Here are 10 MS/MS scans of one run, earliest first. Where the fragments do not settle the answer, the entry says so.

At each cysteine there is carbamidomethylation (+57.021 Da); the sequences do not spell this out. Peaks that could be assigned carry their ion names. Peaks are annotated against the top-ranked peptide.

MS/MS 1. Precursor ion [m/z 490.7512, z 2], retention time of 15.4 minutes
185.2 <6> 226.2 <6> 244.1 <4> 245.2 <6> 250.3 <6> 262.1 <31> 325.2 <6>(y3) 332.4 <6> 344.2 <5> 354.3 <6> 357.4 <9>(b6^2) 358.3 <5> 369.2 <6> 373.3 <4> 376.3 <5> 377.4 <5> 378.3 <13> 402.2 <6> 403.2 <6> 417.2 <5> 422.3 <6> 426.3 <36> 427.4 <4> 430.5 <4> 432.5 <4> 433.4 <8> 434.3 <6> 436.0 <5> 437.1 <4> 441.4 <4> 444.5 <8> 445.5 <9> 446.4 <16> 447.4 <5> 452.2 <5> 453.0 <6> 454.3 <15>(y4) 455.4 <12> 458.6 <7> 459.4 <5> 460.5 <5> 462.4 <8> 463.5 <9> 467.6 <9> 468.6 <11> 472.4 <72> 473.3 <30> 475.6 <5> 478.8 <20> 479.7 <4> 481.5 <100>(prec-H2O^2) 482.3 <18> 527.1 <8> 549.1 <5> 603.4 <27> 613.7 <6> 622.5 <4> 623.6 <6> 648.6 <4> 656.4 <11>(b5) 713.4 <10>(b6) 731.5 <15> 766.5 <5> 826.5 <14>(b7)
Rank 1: R[Label:13C(6)15N(4)]CAEEGIK[Label:13C(6)15N(2)]
ID confidence: 35%

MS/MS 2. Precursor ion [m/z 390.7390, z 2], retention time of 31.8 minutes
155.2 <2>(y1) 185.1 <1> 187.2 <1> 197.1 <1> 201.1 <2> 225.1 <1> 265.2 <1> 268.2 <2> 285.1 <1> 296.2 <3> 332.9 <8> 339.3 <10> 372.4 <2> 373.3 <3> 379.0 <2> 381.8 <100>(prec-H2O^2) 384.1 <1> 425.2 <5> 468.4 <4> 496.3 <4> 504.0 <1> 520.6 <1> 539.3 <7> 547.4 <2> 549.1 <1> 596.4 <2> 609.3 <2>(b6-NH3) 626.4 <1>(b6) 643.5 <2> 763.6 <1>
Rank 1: QGVDLIK[Label:13C(6)15N(2)]
ID confidence: 95%

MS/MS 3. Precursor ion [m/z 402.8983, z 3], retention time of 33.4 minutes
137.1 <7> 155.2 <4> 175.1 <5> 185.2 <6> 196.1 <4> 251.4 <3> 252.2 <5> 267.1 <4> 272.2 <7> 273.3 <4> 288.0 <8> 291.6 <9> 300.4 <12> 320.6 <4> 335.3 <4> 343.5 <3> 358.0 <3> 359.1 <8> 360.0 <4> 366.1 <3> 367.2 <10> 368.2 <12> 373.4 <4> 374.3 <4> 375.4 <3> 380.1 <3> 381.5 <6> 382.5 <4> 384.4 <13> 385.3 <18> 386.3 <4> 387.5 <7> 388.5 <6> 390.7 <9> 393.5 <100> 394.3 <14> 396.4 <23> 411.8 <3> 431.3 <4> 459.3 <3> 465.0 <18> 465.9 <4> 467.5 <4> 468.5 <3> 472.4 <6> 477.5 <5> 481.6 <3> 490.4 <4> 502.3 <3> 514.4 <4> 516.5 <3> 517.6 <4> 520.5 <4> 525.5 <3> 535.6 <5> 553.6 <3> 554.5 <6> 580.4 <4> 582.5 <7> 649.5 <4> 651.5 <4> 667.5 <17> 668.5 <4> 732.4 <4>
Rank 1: unassigned

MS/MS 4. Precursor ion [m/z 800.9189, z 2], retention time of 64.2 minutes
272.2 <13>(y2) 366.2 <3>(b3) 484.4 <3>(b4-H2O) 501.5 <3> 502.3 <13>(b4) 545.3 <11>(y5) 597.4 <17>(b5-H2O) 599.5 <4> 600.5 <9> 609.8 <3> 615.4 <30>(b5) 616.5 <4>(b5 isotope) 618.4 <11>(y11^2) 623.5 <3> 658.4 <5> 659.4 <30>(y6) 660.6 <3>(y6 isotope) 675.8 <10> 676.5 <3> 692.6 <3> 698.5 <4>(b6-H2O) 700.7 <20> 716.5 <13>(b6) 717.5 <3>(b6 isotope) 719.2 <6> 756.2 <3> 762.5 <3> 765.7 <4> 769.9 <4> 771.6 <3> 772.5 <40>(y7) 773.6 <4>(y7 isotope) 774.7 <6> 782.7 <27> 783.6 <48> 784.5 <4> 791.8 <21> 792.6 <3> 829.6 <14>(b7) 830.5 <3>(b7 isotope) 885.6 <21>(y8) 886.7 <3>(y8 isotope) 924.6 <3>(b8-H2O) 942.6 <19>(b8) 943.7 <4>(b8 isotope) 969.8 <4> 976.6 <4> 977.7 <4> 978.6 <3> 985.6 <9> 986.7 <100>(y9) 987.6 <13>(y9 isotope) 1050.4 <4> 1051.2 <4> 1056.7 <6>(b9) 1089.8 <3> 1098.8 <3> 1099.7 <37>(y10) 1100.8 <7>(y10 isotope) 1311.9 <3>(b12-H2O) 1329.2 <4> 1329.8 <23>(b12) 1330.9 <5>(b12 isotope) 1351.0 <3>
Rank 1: YSDK[Label:13C(6)15N(2)]ITLLNGTDSR[Label:13C(6)15N(4)]
ID confidence: 99%

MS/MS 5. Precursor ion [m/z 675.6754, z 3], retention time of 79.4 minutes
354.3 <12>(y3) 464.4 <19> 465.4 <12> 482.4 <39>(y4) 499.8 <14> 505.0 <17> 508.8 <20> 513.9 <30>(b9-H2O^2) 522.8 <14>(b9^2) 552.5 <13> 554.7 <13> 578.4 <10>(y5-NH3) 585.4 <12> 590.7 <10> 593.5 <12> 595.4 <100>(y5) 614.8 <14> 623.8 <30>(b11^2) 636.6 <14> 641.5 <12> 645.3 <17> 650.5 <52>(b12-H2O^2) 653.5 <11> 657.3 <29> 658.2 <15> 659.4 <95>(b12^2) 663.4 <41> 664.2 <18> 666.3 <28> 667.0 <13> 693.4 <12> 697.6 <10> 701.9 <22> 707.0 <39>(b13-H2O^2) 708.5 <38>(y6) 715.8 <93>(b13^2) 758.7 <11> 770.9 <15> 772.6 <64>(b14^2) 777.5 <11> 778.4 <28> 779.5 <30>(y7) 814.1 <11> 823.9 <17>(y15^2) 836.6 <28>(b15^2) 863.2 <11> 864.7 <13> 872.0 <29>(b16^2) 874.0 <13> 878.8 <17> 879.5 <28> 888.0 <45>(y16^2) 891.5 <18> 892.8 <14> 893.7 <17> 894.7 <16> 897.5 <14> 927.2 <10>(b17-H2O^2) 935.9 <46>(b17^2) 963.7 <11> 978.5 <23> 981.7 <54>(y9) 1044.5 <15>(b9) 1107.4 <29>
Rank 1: SYQDVHQSVSDALIQAQK[Label:13C(6)15N(2)]
ID confidence: 99%

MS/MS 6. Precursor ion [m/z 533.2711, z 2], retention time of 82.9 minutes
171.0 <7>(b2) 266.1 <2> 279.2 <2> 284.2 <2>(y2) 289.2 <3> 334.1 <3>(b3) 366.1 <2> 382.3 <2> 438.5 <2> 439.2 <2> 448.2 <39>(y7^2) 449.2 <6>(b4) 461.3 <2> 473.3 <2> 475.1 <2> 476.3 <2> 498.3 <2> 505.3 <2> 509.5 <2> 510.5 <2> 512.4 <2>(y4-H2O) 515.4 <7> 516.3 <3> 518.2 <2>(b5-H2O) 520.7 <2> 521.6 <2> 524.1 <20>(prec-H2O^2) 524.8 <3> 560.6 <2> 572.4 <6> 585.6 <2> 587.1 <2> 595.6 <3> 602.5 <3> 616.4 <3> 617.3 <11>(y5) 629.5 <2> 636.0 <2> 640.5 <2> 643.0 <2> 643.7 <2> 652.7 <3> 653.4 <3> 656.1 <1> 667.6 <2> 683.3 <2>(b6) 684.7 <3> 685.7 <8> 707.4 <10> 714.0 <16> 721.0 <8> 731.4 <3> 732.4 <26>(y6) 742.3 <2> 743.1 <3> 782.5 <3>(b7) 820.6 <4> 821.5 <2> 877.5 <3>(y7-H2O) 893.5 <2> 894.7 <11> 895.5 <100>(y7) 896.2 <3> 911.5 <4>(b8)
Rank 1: GIYDSFVEK[Label:13C(6)15N(2)]
ID confidence: 99%

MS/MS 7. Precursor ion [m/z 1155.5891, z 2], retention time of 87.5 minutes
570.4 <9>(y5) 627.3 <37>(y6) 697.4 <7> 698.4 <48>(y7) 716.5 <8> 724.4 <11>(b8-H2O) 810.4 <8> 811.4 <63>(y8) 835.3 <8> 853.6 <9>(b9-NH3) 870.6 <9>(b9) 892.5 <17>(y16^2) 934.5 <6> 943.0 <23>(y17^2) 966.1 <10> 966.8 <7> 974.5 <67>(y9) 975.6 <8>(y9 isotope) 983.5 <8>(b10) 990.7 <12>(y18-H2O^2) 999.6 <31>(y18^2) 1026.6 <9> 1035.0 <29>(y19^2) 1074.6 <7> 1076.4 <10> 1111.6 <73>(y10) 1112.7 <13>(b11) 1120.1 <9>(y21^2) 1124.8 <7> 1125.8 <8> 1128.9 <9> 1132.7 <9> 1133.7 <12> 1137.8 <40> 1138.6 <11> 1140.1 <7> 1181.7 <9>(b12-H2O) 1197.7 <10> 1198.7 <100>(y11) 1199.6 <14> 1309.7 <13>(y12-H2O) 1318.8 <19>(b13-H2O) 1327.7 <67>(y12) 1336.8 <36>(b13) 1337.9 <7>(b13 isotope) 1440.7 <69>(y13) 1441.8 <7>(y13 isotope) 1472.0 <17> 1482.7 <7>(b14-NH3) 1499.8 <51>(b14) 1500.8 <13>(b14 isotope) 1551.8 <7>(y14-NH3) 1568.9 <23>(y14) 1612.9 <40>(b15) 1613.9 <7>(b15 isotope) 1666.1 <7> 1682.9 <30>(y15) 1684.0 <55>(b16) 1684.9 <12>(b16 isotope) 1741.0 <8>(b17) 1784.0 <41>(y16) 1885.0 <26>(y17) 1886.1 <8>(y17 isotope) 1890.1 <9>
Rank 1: AGLALTTNQLESHYLAGGNVDR[Label:13C(6)15N(4)]
ID confidence: 99%

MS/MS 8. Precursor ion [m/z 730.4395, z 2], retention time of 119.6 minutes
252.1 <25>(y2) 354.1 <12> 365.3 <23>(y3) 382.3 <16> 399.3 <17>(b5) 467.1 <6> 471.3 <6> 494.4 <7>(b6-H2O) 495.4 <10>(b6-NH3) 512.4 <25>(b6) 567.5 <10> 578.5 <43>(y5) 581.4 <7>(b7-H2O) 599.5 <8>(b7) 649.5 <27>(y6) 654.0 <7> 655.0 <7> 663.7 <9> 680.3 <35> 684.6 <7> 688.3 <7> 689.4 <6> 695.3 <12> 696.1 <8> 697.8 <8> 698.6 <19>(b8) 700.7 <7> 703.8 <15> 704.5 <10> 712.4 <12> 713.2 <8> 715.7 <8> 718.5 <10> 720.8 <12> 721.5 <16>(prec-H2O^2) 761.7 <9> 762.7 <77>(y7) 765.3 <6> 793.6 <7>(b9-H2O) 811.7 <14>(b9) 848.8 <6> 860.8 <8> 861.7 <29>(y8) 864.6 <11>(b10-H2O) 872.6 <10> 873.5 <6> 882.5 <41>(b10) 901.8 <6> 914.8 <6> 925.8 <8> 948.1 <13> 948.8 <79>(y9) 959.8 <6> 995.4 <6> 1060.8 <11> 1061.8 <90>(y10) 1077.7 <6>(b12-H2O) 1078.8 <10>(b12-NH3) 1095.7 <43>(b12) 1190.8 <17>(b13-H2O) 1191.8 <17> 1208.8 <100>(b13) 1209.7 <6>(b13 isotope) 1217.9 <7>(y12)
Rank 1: GGQGVISVIANVIPK[Label:13C(6)15N(2)]
ID confidence: 99%

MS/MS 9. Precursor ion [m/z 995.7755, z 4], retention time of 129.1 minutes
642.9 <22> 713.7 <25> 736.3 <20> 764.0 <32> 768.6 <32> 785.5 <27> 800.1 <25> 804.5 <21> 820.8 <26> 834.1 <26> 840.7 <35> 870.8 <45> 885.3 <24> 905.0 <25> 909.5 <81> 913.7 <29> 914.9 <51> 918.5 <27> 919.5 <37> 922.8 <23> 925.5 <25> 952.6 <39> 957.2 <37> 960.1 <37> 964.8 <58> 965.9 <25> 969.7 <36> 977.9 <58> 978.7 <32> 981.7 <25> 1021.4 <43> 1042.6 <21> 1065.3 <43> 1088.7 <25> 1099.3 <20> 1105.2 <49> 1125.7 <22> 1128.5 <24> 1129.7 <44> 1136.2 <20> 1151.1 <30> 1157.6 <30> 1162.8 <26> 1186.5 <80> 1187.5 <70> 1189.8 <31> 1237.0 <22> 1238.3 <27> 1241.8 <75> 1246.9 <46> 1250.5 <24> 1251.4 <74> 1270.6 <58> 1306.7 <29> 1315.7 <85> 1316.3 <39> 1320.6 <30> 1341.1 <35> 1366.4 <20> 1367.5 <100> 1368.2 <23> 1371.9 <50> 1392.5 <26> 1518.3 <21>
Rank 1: no peptide assigned

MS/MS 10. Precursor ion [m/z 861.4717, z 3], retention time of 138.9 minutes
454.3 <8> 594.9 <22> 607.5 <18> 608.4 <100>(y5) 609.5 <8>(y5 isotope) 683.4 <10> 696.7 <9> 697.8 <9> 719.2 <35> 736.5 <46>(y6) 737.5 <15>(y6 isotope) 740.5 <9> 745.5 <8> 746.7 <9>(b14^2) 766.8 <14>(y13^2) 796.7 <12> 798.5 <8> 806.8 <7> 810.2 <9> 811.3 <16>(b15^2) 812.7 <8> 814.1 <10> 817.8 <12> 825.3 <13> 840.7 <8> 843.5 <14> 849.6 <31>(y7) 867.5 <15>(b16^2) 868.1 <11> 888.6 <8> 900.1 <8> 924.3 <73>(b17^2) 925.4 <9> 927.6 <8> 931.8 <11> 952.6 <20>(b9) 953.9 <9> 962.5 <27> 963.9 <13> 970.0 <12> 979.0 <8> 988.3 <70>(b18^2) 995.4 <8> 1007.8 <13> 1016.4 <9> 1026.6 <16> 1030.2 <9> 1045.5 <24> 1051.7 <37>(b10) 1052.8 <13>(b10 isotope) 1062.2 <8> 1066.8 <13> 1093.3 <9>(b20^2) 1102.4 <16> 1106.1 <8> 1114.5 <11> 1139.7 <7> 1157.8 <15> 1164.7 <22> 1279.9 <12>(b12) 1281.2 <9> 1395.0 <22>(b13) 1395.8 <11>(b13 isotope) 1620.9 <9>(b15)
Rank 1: AAIFDAHLLVLDDPELIQPIQDK[Label:13C(6)15N(2)]
ID confidence: 99%

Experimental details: Sample species: Staphylococcus aureus subsp. aureus str. Newman. Digestion: trypsin. For these spectra the fragmentation method was CID. Fragments were measured at unit resolution, so match them within 0.5 m/z.